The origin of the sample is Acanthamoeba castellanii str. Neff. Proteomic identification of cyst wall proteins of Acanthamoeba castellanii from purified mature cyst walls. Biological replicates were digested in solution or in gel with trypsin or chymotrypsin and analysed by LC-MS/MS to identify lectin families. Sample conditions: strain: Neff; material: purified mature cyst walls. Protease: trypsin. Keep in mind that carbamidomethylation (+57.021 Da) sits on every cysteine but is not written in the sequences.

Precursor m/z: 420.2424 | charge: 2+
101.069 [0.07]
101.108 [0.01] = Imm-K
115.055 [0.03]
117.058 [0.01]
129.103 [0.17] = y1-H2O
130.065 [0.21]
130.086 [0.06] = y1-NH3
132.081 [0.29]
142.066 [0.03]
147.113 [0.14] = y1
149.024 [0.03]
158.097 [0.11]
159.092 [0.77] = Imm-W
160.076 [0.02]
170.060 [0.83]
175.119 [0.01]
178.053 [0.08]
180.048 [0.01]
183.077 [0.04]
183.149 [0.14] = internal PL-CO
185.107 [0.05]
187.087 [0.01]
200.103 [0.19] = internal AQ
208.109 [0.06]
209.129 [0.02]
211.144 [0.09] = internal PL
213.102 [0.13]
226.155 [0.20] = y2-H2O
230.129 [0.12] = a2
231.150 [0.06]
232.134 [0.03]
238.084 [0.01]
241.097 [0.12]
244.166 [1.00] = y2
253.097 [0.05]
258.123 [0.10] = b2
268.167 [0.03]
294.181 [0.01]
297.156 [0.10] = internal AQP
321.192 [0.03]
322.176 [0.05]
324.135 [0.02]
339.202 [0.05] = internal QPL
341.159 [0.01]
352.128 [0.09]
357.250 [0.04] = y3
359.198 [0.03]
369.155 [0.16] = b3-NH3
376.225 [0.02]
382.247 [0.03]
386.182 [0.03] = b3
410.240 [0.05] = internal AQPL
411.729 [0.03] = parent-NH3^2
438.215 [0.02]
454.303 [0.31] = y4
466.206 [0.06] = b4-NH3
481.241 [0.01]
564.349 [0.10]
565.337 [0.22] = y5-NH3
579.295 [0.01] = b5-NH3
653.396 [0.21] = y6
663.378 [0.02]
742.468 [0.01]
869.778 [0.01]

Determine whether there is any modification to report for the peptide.
Negative.

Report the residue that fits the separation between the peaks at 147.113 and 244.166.
The match is proline (P): gap 97.053, residue mass 97.053.

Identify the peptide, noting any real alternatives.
{"WAQPLPK": "99%"}

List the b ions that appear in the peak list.
b2 and b3.

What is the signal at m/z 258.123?
The peak at m/z 258.123 is assigned to b2, which represents the first 2 residues (WA), charge 1+.